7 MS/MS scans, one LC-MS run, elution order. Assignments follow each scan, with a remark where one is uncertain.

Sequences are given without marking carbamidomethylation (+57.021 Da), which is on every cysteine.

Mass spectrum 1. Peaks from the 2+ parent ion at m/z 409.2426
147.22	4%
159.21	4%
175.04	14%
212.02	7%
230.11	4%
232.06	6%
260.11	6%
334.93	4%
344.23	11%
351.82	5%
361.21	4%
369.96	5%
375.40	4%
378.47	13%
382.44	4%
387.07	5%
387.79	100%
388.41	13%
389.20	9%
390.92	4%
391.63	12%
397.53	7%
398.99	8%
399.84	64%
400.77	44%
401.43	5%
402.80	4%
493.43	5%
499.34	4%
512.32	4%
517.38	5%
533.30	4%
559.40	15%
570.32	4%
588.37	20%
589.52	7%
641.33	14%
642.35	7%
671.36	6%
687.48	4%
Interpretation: TKAQLEK
Confidence: 45%
Runners-up: KTAEIAGK [10%]; something else [45%]
More than one sequence is compatible with the scan.
Peak assignments (best match): 147.22 y1; 212.02 b2-H2O; 230.11 b2; 399.84 p-H2O++; 499.34 y4-H2O; 517.38 y4; 570.32 y5-H2O; 588.37 y5; 589.52 y5 M+1; 671.36 b6

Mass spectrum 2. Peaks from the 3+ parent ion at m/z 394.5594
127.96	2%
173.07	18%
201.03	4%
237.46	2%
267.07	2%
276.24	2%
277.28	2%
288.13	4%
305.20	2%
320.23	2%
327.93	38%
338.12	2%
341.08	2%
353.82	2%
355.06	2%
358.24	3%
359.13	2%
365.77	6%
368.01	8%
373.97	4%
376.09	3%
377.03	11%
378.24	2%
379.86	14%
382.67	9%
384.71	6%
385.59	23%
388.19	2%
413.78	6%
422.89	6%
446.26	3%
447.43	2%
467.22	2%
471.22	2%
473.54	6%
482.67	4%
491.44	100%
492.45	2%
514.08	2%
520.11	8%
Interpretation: LSHELELRGK
Confidence: 90%
Peak assignments: 173.07 a2; 201.03 b2; 320.23 b3-H2O; 327.93 y8+++; 358.24 y6++; 422.89 y7++; 467.22 b4; 491.44 y8++

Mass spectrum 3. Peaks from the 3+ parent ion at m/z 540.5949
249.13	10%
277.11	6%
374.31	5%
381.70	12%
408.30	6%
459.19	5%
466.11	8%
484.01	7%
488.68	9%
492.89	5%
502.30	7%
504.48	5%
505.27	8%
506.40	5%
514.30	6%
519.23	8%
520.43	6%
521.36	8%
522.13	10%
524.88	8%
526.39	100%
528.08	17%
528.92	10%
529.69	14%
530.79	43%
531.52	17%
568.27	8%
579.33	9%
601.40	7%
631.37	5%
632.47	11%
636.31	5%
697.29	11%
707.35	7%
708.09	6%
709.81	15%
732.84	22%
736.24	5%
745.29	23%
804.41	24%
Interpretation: unidentified

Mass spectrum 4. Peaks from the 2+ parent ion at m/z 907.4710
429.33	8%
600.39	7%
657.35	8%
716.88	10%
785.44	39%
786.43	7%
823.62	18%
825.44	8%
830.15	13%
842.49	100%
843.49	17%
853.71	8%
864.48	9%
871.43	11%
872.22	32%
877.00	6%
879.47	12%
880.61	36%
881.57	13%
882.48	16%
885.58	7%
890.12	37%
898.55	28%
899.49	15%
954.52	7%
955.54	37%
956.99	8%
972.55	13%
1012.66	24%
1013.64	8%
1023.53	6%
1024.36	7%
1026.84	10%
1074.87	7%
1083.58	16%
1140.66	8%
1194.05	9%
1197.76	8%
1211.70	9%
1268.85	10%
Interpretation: unidentified

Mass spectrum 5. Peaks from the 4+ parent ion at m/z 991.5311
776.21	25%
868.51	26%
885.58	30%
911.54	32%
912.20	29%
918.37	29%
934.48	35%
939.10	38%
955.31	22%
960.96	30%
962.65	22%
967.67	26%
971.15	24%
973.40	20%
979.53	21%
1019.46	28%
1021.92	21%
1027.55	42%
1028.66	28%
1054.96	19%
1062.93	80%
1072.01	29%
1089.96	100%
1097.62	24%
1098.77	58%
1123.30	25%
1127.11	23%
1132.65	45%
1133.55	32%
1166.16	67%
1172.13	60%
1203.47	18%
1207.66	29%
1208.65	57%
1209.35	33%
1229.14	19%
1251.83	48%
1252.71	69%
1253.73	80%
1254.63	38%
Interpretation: VLKEVESVTPEHCIFASNTSALPINQIAAVSKRPEK
Confidence: 90%
Peak assignments: 918.37 y25+++; 967.67 b9-H2O or y9-H2O; 1019.46 y19++; 1027.55 y28+++; 1062.93 y20++; 1072.01 b19++; 1098.77 y10; 1132.65 y31+++; 1172.13 y22++

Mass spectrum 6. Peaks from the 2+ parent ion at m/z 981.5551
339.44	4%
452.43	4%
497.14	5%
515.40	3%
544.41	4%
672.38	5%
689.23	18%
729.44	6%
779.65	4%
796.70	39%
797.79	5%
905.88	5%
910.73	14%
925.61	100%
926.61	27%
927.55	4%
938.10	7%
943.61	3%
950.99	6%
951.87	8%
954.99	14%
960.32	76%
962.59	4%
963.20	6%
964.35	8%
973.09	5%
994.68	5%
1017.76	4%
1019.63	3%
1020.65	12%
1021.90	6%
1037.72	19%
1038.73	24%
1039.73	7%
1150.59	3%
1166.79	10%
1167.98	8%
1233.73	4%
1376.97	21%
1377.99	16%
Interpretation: QPLFSPGPRGPVLTPSRR
Confidence: 25%
Runners-up: something else [75%]
Peak assignments: 339.44 b3; 515.40 y4; 729.44 y6; 925.61 y8; 926.61 y8 M+1; 962.59 b9-H2O; 1019.63 b10-H2O; 1020.65 b10-NH3; 1037.72 b10; 1233.73 b12

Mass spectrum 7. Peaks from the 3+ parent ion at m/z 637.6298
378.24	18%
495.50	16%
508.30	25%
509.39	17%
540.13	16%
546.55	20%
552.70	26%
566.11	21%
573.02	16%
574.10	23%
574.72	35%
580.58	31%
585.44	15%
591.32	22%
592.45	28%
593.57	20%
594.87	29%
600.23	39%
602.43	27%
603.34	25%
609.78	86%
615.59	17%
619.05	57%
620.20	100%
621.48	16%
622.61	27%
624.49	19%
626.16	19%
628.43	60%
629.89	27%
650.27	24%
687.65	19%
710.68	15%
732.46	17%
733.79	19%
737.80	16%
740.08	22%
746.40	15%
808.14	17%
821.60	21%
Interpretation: no confident match

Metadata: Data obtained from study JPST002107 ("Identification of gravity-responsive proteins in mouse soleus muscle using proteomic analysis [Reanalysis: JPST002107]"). The sample was obtained from Mus musculus. Conditions of this sample: strain: C57BL/6J; material: soleus muscle; treatment: hypergravity. Digest: trypsin. These spectra were measured on LTQ Orbitrap Elite. Fragments were measured at unit resolution, so match them within 0.5 m/z.